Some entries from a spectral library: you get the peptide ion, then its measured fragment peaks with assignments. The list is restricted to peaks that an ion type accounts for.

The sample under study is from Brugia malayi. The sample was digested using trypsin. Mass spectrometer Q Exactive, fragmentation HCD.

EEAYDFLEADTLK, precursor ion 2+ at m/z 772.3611
102.0547 16 a1
120.0802 29 Imm-F
129.1016 12 y1-H2O
130.0855 8 y1-NH3
136.0749 100 Imm-Y
147.1120 14 y1
173.0911 3 internal EA-CO
183.0755 5 internal EA-H2O
187.0702 3 internal AD
187.1431 6 internal TL-CO
197.1273 3 internal TL-H2O
199.0701 5 internal DT-H2O
201.0859 5 internal EA
207.1116 19 internal AY-CO
215.1377 8 internal TL
217.0807 6 internal DT
231.0961 34 a2
233.1635 9 internal FL-CO
235.1062 22 internal AY
241.0803 27 b2-H2O
243.1323 8 internal LE
251.1013 6 internal YD-CO
259.0908 27 b2
260.1951 6 y2
261.1580 6 internal FL
263.1008 13 internal DF
270.1067 6 internal ADT-H2O
279.0957 17 internal YD
288.1171 8 internal ADT
312.1169 18 b3-H2O
314.1693 3 internal LEA
330.1275 11 b3
350.1324 17 internal AYD
361.2425 10 y3
376.1846 6 internal DFL
426.1636 4 internal YDF
475.1802 5 b4-H2O
476.2687 9 y4
505.2254 3 internal DFLE
547.3051 16 y5
590.2057 13 b5-H2O
658.3379 3 y6-H2O
676.3469 22 y6
737.2736 5 b6-H2O
789.4304 21 y7
936.4982 20 y8
1051.5243 28 y9
1214.5878 10 y10
1285.6235 11 y11
How sure: confident

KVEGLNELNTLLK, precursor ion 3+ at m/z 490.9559
102.0552 40 Imm-E
129.1021 100 y1-H2O
130.0862 45 y1-NH3
143.1177 20 internal GL-CO
147.1125 61 y1
171.1124 10 internal GL
187.1438 18 y3^2
188.1026 16 internal NT-CO
197.1281 16 internal TL-H2O
198.0869 32 internal NT-H2O
200.1394 8 internal LN-CO
200.1754 9 a2
210.1596 12 b2-H2O
211.1437 25 b2-NH3
215.1385 19 internal TL
216.0974 42 internal NT
226.0816 16 internal NE-H2O
228.1337 23 internal LN
242.1857 9 y2-H2O
244.0923 19 internal NE
260.1963 43 y2
286.1389 10 internal VEG
311.1704 32 internal LNT-H2O
329.1813 33 internal LNT
339.2013 14 b3-H2O
357.2120 15 b3
373.2800 21 y3
414.2335 31 b4
474.3277 25 y4
499.3224 15 a5
527.3176 44 b5
570.3600 9 y5-H2O
571.3434 18 y5-NH3
588.3703 96 y5
624.3337 13 b6-NH3
641.3601 24 b6
701.4538 43 y6
753.3759 16 b7-NH3
770.4027 43 b7
830.4956 13 y7
How sure: confident

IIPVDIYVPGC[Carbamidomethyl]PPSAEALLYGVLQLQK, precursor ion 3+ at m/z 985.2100
101.0711 11 Imm-Q
129.1020 22 y1-H2O
130.0857 11 y1-NH3
133.0426 9 Imm-C(cam)
136.0751 49 Imm-Y
147.1123 22 y1
199.1799 12 a2
258.1438 16 y2-NH3
282.1432 11 internal PPS
312.1538 100 internal PVD
315.1104 25 internal PGC[Carbamidomethyl]
353.1805 16 internal PPSA
388.2536 14 y3
392.1796 10 internal DIY
425.2380 42 internal IPVD
482.2229 27 internal PPSAE
499.2848 9 y4-NH3
516.3128 26 y4
538.3201 9 b5
553.2591 21 internal PPSAEA
588.3015 34 internal PVDIY
629.3949 14 y5
651.4048 9 b6
687.3691 42 internal PVDIYV
728.4609 9 y6
785.4866 49 y7
814.4668 8 b7
863.9853 28 y16^2
864.4875 36 y16^2 13C
913.5353 56 b8
948.5491 39 y8
1021.0408 38 y19^2
1021.5412 62 y19^2 13C
1061.6259 12 y9
How sure: confident

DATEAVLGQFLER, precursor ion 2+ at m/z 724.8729
101.0710 35 Imm-Q
102.0550 18 Imm-E
120.0805 100 Imm-F
143.1173 20 internal AV-CO
155.0810 24 internal AT-H2O
158.0917 10 y1-NH3
159.0758 40 a2
171.1122 22 internal AV
173.0914 15 internal AT
175.1183 53 y1
186.0864 26 internal GQ
187.0708 28 b2
201.0858 14 internal EA
213.0861 33 internal TE-H2O
231.0962 30 internal TE
270.1073 35 b3-H2O
284.1232 16 internal ATE-H2O
300.1544 11 internal EAV
302.1327 19 internal ATE
333.1548 12 internal GQF
399.1496 24 b4-H2O
470.1857 17 b5-H2O
488.1973 26 b5
587.2651 28 b6
692.3719 10 y5
700.3466 10 b7
749.3896 91 y6
862.4755 88 y7
961.5426 42 y8
1032.5819 23 y9
How sure: confident